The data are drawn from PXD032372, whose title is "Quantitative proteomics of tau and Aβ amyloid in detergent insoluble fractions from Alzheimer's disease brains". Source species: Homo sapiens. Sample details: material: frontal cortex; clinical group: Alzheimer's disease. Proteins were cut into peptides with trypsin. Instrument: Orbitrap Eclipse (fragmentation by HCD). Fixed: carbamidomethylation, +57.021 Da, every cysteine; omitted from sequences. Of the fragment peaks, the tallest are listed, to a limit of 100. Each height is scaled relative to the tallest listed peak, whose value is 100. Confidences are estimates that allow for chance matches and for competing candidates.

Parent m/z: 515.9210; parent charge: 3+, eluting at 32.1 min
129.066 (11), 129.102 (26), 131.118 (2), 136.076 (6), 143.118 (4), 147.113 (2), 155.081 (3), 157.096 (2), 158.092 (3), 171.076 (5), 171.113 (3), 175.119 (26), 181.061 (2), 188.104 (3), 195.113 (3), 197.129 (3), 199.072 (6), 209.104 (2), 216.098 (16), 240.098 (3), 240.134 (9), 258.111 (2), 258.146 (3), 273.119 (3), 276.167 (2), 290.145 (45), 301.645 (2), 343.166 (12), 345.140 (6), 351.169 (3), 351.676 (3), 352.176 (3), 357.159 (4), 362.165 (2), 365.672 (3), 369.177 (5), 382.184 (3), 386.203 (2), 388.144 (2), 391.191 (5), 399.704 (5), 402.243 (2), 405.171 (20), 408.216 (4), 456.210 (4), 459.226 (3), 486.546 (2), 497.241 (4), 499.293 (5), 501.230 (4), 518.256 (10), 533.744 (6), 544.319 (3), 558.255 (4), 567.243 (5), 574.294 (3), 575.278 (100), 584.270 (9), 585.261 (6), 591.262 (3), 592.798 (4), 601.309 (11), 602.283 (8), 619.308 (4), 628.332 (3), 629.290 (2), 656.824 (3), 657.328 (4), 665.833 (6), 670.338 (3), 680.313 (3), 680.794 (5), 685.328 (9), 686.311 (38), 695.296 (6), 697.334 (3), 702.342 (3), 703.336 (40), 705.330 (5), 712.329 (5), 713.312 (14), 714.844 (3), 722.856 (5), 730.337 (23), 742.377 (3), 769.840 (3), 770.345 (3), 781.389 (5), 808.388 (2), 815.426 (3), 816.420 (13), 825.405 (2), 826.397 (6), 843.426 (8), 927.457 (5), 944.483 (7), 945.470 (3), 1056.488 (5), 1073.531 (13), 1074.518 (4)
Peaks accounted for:
y1 +R: 175.119
y2 +D: 290.145
y3 +N[Deamidated]: 405.171
y4 +L: 518.256
y5 +G: 575.278
y6 +Q: 703.336
y6^2: 352.176
y7 +L: 816.420
y8 +Q: 944.483
y9 +E: 1073.531
y10^2 +K: 601.309
y11^2 +E: 665.833
y12^2 +N: 722.856
b2 +TN: 216.098
b3 +E: 345.140
b5 +KE: 602.283
b5^2: 301.645
b6 +Q: 730.337
b6^2: 365.672
b7 +L: 843.426
y1-NH3: 158.092
y2-NH3: 273.119
y3-NH3: 388.144
y4-NH3: 501.230
y5-NH3: 558.255
y6-H2O: 685.328
y6-H2O^2: 343.166
y7-H2O^2: 399.704
y8-NH3: 927.457
y9-NH3: 1056.488
y10-NH3^2: 592.798
y11-H2O^2: 656.824
y11-NH3^2: 657.328
b2-NH3: 199.072
b4-NH3: 456.210
b5-H2O: 584.270
b6-H2O: 712.329
b6-NH3: 713.312
b6-NH3^2: 357.159
b7-H2O: 825.405
b7-NH3: 826.397
a2: 188.104
a6: 702.342
a7: 815.426
GL-CO internal: 143.118
GL internal: 171.113
EK-H2O internal: 240.134
EK internal: 258.146
KEQ internal: 386.203
Sequence: TNEKEQLQGLN[Deamidated]DR (almost certain)
Mods: deamidation on N11; Molecular formula: C62H104N20O26; Precursor error: -1.2 ppm; Cleavages seen: 12 of 12; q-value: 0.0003; Source protein: Alpha-internexin (INA, Q16352); Location: 92-104; Species: Homo sapiens; Neutral mass: 1544.741 Da